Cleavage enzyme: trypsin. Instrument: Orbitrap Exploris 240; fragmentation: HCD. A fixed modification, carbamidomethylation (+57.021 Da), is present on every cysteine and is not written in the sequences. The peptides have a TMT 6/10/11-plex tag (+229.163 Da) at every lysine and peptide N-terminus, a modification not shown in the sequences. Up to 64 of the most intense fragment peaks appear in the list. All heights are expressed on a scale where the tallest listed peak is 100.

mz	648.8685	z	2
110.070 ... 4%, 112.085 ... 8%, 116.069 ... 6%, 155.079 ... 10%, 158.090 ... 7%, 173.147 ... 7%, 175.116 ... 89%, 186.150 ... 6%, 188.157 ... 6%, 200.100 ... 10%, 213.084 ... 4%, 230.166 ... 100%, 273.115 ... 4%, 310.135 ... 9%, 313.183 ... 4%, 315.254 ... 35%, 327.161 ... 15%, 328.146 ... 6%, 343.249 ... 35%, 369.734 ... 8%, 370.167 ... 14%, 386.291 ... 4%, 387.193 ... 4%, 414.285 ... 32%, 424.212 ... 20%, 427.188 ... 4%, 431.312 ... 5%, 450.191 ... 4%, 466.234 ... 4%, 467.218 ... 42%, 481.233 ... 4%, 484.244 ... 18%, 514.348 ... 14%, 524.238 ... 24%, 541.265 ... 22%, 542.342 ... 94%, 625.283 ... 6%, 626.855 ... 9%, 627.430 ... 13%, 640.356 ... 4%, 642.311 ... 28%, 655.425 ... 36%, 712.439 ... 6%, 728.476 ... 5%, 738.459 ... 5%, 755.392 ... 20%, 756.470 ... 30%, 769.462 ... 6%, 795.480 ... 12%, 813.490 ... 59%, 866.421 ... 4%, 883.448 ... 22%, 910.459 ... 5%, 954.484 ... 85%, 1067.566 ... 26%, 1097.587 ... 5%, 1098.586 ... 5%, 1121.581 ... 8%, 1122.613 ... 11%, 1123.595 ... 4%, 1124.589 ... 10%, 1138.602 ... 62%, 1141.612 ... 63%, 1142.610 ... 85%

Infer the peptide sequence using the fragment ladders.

The precursor at m/z 648.8685 with charge 2+ has a neutral mass of 1295.722 Da.

Start at 19.018 (water plus a proton) and follow the y series from the C-terminus:
y1 175.116: +156.098 = R
y3 387.193: +212.077 = a mass that would fit D + P
y4 484.244: +97.051 = P
y5 541.265: +57.021 = G
y6 642.311: +101.046 = T
y7 755.392: +113.081 = L/I
y8 883.448: +128.056 = Q
y9 954.484: +71.036 = A
Final y -> MH+: 342.25 = L/I with the terminal +229.16

Take a proton (1.007) as the start and read the b series from the N-terminus:
b1 343.249: +342.242 = L/I with the terminal +229.16
b2 414.285: +71.036 = A
b3 542.342: +128.057 = Q
b4 655.425: +113.083 = L/I
b5 756.470: +101.045 = T
b6 813.490: +57.020 = G
b(n) 1122.613: +309.123 = an open gap
From: last b ion; to: whole peptide (MH+ - H2O); difference: 156.11 = R

Result: LAQLTGP{212.077}R, incomplete where a mass is shown. Any L could be I.

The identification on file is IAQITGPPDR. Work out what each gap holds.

PD accounts for the 212.077 gap (calc. 212.080).
Total: 1295.740 Da calculated, 1295.722 Da from the precursor.

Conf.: almost certain
Explained peaks: 112.085 is immonium R-NH3, 155.079 is int(GP), 158.090 is y1-NH3, 175.116 is y1, 200.100 is int(AQ), 213.084 is int(PD), 230.166 is whole tag, 273.115 is y2-NH3, 310.135 is int(PPD), 313.183 is int(AQI), 315.254 is a1, 343.249 is b1, 370.167 is y3-NH3, 386.291 is a2, 387.193 is y3, 414.285 is b2, 466.234 is y4-H2O, 467.218 is y4-NH3, 484.244 is y4, 514.348 is a3, 524.238 is y5-NH3, 541.265 is y5, 542.342 is b3, 625.283 is y6-NH3, 627.430 is a4, 640.356 is precursor-NH3^2+, 642.311 is y6, 655.425 is b4, 728.476 is a5, 738.459 is b5-H2O, 755.392 is y7, 756.470 is b5, 795.480 is b6-H2O, 813.490 is b6, 866.421 is y8-NH3, 883.448 is y8, 954.484 is y9, 1122.613 is b9